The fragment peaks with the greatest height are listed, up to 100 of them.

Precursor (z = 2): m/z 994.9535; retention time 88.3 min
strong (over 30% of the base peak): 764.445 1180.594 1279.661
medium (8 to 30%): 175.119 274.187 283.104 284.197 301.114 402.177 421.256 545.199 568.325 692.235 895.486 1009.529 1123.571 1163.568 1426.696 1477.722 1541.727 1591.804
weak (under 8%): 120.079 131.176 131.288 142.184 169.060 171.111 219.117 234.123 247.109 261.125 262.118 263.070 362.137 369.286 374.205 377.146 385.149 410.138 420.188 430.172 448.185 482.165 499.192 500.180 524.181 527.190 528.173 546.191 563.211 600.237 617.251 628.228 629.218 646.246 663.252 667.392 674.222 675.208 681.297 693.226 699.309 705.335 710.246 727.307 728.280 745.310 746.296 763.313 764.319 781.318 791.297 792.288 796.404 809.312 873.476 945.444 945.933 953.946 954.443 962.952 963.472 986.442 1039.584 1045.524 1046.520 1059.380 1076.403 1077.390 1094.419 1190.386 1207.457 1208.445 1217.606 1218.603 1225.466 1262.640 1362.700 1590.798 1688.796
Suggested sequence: EGNFDM(+15.99)VGNNMPVFFVR (almost certain, 99%)
Modifications: oxidation on M6
Theoretical neutral mass: 1987.8921 Da
Error: +0.2 ppm
Backbone bonds with an ion: 14 of 16
Residues whose order the peaks leave open: E1-N3
Identified fragments:
- 1180.59: y10
- 764.45: y6
- 1279.66: y11
- 568.33: y4
- 421.26: y3
- 175.12: y1
- 895.49: y7
- 692.24: b6-H2O
- 545.20: b5-H2O
- 1009.53: y8
- 1123.57: y9
- 274.19: y2
- 283.10: b3-H2O
- 301.11: b3
- 1541.73: y13
- 1163.57: y10-NH3
- 1426.70: y12
- 1477.72: y13-CH4SO
- 745.31: b7-CH4SO
- 430.17: b4-H2O
- 410.14: int FDM(+15.99)
- 962.95: precursor-CH4SO++
- 1362.70: y12-CH4SO
- 120.08: imm. F
- 263.07: int DM(+15.99)
- 710.25: b6
- 563.21: b5
- 1207.46: b11-H2O
- 792.29: b7-NH3
- 646.25: b6-CH4SO
- 667.39: y5
- 809.31: b7
- 420.19: a4
- 1262.64: y11-NH3
- 791.30: b7-H2O
- 448.19: b4
- 1225.47: b11
- 1076.40: b10-H2O
- 1208.45: b11-NH3
- 377.15: int NFD
- 1077.39: b10-NH3
- 524.18: int NFDM(+15.99)
- 362.14: int DM(+15.99)V
- 234.12: int NF-CO
- 169.06: b2-H2O
- 1094.42: b10
- 986.44: precursor-NH3++
- 262.12: int NF
- 1688.80: y14
- 705.34: y12-NH3++
- 781.32: a7

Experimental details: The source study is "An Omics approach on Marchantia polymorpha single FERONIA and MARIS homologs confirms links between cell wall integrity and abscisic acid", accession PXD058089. Source species: Marchantia polymorpha. Recorded for this sample: run type: fraction series; material: thallus with rhizoids; pooled conditions: Tak-1, Tak-2, Mpfer-1, Mpmri-1; extract: strong cation exchange fractionation; fraction: SCX fraction 6. Digest: trypsin. Acquired on Q Exactive Plus with HCD.